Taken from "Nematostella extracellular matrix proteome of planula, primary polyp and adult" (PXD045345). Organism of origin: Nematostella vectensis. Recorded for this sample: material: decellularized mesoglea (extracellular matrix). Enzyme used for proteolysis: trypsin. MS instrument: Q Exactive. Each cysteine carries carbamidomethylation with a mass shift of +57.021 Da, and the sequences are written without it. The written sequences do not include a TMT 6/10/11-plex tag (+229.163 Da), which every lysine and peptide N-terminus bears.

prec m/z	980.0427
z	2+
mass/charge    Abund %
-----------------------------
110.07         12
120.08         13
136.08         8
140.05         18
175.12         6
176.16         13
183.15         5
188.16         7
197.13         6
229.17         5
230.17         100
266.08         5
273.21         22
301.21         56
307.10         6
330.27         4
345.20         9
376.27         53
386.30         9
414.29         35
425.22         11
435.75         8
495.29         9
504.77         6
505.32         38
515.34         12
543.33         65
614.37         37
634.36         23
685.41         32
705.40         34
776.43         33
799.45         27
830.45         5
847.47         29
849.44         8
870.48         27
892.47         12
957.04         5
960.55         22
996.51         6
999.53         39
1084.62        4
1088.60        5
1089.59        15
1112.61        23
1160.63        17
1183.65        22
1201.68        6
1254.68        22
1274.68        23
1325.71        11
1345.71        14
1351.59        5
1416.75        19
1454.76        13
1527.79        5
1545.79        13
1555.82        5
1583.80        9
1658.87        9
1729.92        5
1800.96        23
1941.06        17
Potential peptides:
1. ALEAANAELAAAEEK, almost certain
PTMs: only the fixed ones
Chemical formula: C79[13C]8H145N19[15N]2O29
Theoretical neutral mass: 1958.0726 Da
Cleavages seen: 14 of 14
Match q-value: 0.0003
Protein's organism: Nematostella vectensis
Order taken from the database: none
What each peak is: intact tag (230.17) | a1 (273.21) | b1 (301.21) | y1 (376.27) | a2 (386.30) | b2 (414.29) | y2 (505.32) | a3 (515.34) | b3 (543.33) | b4 (614.37) | y3 (634.36) | b5 (685.41) | y4 (705.40) | y5 (776.43) | b6 (799.45) | y6 (847.47) | b7 (870.48) | y7 (960.55) | b8 (999.53) | a9 (1084.62) | y8 (1089.59) | b9 (1112.61) | y9 (1160.63) | b10 (1183.65) | b11 (1254.68) | y10 (1274.68) | b12 (1325.71) | y11 (1345.71) | y12 (1416.75) | b13 (1454.76) | y13-H2O (1527.79) | y13 (1545.79) | b14 (1583.80) | y14 (1658.87)